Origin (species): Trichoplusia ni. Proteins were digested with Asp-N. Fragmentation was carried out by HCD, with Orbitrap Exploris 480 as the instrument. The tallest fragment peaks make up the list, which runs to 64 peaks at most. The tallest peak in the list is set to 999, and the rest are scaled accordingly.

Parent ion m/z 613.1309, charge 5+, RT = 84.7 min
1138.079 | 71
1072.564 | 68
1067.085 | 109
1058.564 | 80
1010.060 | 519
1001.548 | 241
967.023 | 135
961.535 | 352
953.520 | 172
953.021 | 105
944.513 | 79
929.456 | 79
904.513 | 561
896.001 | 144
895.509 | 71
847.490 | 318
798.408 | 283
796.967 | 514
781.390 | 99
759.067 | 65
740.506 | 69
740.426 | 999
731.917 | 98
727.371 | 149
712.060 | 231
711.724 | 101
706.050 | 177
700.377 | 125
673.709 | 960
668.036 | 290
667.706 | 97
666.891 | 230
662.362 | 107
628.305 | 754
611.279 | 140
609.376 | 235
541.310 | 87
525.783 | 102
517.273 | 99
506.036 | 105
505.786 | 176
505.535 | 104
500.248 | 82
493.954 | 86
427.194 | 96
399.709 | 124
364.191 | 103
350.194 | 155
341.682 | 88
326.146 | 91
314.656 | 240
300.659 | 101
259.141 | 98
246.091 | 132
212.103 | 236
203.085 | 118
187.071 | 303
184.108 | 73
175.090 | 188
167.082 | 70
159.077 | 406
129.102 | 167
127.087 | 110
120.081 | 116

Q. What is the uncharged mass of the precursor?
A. Neutral mass = 5 × (m/z − 1.00728) = 3060.618 Da.

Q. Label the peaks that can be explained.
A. 120.081 immonium F, 159.077 a2, 175.090 int. AM-CO, 184.108 int. NP-CO, 187.071 b2, 203.085 int. AM, 212.103 int. NP, 246.091 int. MN, 314.656 b6++, 326.146 int. NPN, 364.191 b7++, 399.709 b8++, 427.194 int. PNNT, 493.954 y12+++, 500.248 b5, 609.376 y10++, 611.279 b6-NH3, 628.305 b6, 666.891 y11++, 673.709 y17+++, 711.724 y18+++, 712.060 y18+++ 13C, 727.371 b7, 731.917 y12-NH3++, 740.426 y12++, 781.390 b8-NH3, 796.967 y13++, 798.408 b8, 847.490 y14++, 895.509 y15-H2O++, 896.001 y15-NH3++, 904.513 y15++, 929.456 b9, 953.021 y16-NH3++, 953.520 y16-NH3++ 13C, 961.535 y16++, 1001.548 y17-NH3++, 1010.060 y17++, 1058.564 y18-NH3++, 1067.085 y18++

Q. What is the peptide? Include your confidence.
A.
  DAAKNQVAMNPNNTIFDAKRLIGRKFE (confidence 90%)

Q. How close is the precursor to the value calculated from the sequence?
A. By calculation the m/z is 613.1258, which means an error of +8.3 ppm.

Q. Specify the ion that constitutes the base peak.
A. Identity of m/z 740.426: y12++ - the last 12 residues (FDAKRLIGRKFE), charge 2+.

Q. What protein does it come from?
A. Heat shock 70 kDa protein cognate 4 (LOC113506423, A0A7E5WY23), residues 55 to 81 (not unique: other genes encoding it, 2).